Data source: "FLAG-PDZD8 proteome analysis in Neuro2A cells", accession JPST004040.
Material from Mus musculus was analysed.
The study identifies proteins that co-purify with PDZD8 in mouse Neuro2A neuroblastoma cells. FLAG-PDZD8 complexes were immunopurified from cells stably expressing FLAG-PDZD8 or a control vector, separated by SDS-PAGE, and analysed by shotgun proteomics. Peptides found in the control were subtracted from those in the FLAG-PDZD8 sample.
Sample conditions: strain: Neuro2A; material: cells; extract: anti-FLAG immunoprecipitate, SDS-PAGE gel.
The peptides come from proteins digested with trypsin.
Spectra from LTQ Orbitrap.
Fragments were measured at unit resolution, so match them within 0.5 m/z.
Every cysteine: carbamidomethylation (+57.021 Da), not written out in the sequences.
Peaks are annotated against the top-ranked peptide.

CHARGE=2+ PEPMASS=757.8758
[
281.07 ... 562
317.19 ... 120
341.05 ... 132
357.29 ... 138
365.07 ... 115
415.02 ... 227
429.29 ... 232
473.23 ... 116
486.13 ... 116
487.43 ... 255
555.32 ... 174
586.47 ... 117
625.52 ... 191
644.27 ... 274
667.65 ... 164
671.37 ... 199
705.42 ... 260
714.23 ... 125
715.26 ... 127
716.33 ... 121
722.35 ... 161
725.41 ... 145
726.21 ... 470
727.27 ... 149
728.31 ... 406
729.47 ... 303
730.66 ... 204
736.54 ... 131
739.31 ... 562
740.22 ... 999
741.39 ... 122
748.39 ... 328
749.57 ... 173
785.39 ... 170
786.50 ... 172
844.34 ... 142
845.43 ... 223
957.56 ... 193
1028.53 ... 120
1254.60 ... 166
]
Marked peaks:
  748.39 prec-H2O++
  487.43 y5
  671.37 b5
  957.56 y9
  1254.60 y11
  844.34 y8
  715.26 y7
  317.19 y3
  1028.53 b8
  586.47 y6
ID: IM(ox)CHLEEVGLAAR
Confidence in the match: almost certain
Modified residues: oxidation on M2; Elemental formula: C63H107N19O20S2; Precursor error: -0.7 ppm; Cleavages seen: 7 of 12; Organism: Mus musculus; Precursor neutral mass: 1513.737 Da; Stretches of unproven order: I1-M2, C3-H4, G9-L10, A11-R13